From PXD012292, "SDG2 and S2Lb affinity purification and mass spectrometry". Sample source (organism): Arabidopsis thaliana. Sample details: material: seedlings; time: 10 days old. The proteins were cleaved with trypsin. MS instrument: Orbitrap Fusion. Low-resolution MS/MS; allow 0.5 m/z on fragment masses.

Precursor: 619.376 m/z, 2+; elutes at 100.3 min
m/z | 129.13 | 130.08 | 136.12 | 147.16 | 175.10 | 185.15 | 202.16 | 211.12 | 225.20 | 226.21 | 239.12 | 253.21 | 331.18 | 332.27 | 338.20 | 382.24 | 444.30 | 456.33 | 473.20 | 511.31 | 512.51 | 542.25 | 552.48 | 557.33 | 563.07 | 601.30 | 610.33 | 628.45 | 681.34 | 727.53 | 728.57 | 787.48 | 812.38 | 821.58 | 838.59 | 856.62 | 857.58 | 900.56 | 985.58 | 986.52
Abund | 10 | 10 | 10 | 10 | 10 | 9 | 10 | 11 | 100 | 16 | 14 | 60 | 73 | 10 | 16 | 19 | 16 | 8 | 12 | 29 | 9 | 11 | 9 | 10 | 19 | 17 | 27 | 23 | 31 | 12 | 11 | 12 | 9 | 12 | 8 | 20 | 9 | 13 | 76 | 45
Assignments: [(129.13, "y1-H2O+"), (130.08, "y1-NH3+"), (147.16, "y1+"), (225.20, "a2+"), (253.21, "b2+"), (331.18, "y3+"), (382.24, "b3+"), (444.30, "y4+"), (511.31, "b4+"), (512.51, "b4+ iso1"), (557.33, "y5+"), (610.33, "b5+"), (628.45, "y6+"), (681.34, "b6+"), (727.53, "y7+"), (856.62, "y8+"), (857.58, "y8+ iso1"), (985.58, "y9+"), (986.52, "y9+ iso1")]
Proposed sequence: (+26.02)-ILEEVAIIPSK - 85%
Mods: an acetaldehyde adduct on the N-terminus | Calculated monoisotopic mass: 1236.7329 Da | Share of listed intensity explained: 70% | Cleavages seen: 8 of 10 | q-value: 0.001 | Residues whose order the peaks leave open: I1-L2, P9-S10